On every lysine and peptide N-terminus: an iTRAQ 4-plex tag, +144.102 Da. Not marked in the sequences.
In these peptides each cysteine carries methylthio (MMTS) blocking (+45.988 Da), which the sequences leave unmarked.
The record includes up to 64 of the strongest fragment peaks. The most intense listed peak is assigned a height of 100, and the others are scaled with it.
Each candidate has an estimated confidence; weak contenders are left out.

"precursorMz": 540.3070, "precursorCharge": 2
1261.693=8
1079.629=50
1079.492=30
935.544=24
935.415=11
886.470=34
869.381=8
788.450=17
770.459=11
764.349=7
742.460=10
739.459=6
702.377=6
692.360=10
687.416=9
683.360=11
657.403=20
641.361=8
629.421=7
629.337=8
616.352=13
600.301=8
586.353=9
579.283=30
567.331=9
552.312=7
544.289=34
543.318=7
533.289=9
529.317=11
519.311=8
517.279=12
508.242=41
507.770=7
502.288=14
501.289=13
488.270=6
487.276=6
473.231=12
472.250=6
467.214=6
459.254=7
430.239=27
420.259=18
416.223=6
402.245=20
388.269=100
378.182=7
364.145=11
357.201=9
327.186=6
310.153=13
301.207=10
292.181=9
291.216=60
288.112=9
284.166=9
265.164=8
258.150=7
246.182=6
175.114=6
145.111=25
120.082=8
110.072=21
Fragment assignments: immonium F 120.082 | y1 291.216 | b1 292.181 | y2 388.269 | b3 508.242 | b4 579.283 | y5 687.416 | b5 692.360 | y6-H2O 770.459 | y6 788.450 | p 1079.629
Putative peptide: FTDALPK
Certainty: fairly high, 90%
Modified residues: only the fixed ones
Elemental formula: C45[13C]6H82N10[15N]2O13
Calculated mass: 1078.6266 Da
Precursor error: -25.2 ppm
Matched intensity: 36%
Precursor neutral mass: 1078.599 Da
Stretches of unproven order: none

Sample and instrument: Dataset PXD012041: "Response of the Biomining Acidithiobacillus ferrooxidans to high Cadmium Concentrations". Sample: Acidithiobacillus ferrooxidans ATCC 53993. Cells washed, sonicated; proteins precipitated, reduced (TCEP), alkylated (MMTS), trypsin-digested, iTRAQ 4-plex labelled (114 control, 115 adapted 100 mM CdSO4, 116 75 mM CdSO4 shock), pooled; nanoLC C18 250 min gradient, TripleTOF 5600 IDA. The sample: strain: ATCC 53993; material: cells; itraq mix: control (114), adapted to 100 mM CdSO4 (115), 60 min shock in 75 mM CdSO4 (116). Proteolysis was carried out with trypsin. Analysis was carried out on TripleTOF 5600.